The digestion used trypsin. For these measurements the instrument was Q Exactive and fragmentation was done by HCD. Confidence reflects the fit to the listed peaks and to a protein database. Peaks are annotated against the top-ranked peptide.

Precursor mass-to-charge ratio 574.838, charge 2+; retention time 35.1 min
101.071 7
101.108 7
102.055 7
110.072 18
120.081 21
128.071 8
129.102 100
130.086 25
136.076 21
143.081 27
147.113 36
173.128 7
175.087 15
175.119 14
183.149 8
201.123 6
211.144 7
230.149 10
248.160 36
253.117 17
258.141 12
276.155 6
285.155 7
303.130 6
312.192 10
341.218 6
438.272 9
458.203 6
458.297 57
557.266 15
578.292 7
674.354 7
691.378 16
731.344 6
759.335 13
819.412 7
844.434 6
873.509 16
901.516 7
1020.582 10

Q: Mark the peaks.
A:
y(1)+	147.113
y(2)+	248.160
y(4)+	458.297
y(8)+	873.509
y(9)+	1020.582
b(5)+	578.292
b(6)+	691.378
b(8)+	901.516
y(1)-H2O+	129.102
y(1)-NH3+	130.086
y(2)-H2O+	230.149
b(6)-NH3+	674.354
a(1)+	101.108
internal IP-CO	183.149
internal IP	211.144
internal SNT	303.130
internal TIP	312.192
immonium F	120.081

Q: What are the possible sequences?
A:
1) KFSNTIPITK (99%)

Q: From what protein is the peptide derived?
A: LD11307p (Dmel\CG8545, A1Z909), residues 637 to 646; it is shared, with other genes numbering 1.

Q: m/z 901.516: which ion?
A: The annotation at m/z 901.516 is b(8)+, which stands for the first 8 residues (KFSNTIPI), charge 1+.

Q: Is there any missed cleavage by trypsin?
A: The chain stayed uncut after K1, which makes 1.